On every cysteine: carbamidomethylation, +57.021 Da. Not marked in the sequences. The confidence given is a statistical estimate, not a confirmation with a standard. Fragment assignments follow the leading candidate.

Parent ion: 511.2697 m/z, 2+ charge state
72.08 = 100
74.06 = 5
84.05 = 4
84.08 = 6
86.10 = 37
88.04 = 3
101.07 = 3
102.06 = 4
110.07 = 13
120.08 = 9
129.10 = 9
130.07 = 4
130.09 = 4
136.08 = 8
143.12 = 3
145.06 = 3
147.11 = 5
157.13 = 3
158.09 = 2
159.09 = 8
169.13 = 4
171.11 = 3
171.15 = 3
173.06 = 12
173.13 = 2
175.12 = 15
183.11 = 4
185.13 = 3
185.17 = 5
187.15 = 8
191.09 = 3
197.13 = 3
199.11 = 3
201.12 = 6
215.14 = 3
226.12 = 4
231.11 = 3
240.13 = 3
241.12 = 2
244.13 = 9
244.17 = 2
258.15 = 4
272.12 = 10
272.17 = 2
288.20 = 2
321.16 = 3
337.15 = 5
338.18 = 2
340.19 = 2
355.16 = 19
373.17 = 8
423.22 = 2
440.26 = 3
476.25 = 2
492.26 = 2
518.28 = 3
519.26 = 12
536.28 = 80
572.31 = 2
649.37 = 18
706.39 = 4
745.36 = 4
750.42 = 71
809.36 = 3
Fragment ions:
175.12  y1 +R
338.18  y2 +Y
536.28  y4 +PT
649.37  y5 +L
750.42  y6 +T
173.06  b2 +DG
272.12  b3 +V
373.17  b4 +T
158.09  y1-NH3
321.16  y2-NH3
518.28  y4-H2O
519.26  y4-NH3
355.16  b4-H2O
88.04  a1
145.06  a2
244.13  a3
171.11  internal PT-CO
173.13  internal VT-CO
183.11  internal VT-H2O
187.15  internal TL-CO
197.13  internal TL-H2O
199.11  internal PT
201.12  internal VT
215.14  internal TL
240.13  internal GVT-H2O
258.15  internal GVT
72.08  immonium V
74.06  immonium T
86.10  immonium L/I
136.08  immonium Y
ID: DGVTLPTYR
Est. probability: 0.99
PTMs: none | Error: +0.8 ppm | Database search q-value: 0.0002 | Protein's organism: Streptomyces rimosus | Observed mass: 1020.525 Da | Residues whose order the peaks leave open: D1-G2, P6-T7

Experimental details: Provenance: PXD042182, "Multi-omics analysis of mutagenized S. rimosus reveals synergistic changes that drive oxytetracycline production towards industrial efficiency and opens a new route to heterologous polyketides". The specimen is from Streptomyces rimosus subsp. rimosus. The proteins had been digested by trypsin. Instrument used: Q Exactive HF. Where isotope peaks gave a fragment's charge, it was converted to its singly charged m/z.